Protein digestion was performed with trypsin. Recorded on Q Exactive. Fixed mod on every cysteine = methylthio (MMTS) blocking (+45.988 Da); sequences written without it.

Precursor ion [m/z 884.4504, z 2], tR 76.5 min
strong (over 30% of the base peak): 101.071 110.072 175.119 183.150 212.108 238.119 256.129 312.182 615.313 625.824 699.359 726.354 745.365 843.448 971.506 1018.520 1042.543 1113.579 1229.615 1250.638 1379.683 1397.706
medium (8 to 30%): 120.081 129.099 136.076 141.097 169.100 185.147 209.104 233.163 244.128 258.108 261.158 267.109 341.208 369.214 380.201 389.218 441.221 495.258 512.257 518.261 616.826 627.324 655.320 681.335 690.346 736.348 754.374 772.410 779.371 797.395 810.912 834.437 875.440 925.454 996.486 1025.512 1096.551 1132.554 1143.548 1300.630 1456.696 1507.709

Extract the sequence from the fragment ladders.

The precursor has m/z 884.4504 and charge 2+, which gives a neutral mass of 1766.886 Da.

The y ions, taken from the C-terminus, build up from water plus a proton (19.018):
y1 175.119: +156.101 = R
y3 441.221: +266.102 = possibly E + H (order not shown)
y4 512.257: +71.036 = A
y6 772.410: +260.153 = possibly F + L/I (order not shown)
y7 843.448: +71.038 = A
y8 971.506: +128.058 = Q
y9 1042.543: +71.037 = A
y10 1113.579: +71.036 = A
y11 1250.638: +137.059 = H
y12 1379.683: +129.045 = E
Remaining mass between the last y ion and MH+: 388.21 = a gap, not read here

b series (read from the N-terminus; start 1.007, a proton):
b2 261.158: +260.151 = possibly F + L/I (order not shown)
b3 389.218: +128.060 = Q
b4 518.261: +129.043 = E
b5 655.320: +137.059 = H
b6 726.354: +71.034 = A
b7 797.395: +71.041 = A
b8 925.454: +128.059 = Q
b9 996.486: +71.032 = A
b10 1143.548: +147.062 = F

From b 1143.548, y 512.257 and the neutral mass: 113.10 = L/I

Sequence with mass gaps: [260.151]QEHAAQAFLA[266.102]R. Any L could be I.

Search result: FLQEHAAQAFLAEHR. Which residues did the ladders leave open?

FL accounts for the 260.151 gap (calc. 260.152).
EH accounts for the 266.102 gap (calc. 266.102).
Its calculated mass is 1766.885 Da, and the precursor gives 1766.886.

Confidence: very strong
Fragment assignments: imm Q = 101.07, imm H = 110.07, imm F = 120.08, y1 = 175.12, int. HA = 209.10, a2 = 233.16, int. QE = 258.11, b2 = 261.16, int. EH = 267.11, b3 = 389.22, y3 = 441.22, y4 = 512.26, b4 = 518.26, y11^2+ = 625.82, a5 = 627.32, b5 = 655.32, y12-H2O^2+ = 681.34, y12^2+ = 690.35, b6 = 726.35, y13-H2O^2+ = 745.37, y13^2+ = 754.37, y6 = 772.41, b7 = 797.40, y14^2+ = 810.91, y7 = 843.45, p-H2O^2+ = 875.44, b8 = 925.45, y8 = 971.51, b9 = 996.49, y9-NH3 = 1025.51, y9 = 1042.54, y10-NH3 = 1096.55, y10 = 1113.58, b10 = 1143.55, y11 = 1250.64, y12 = 1379.68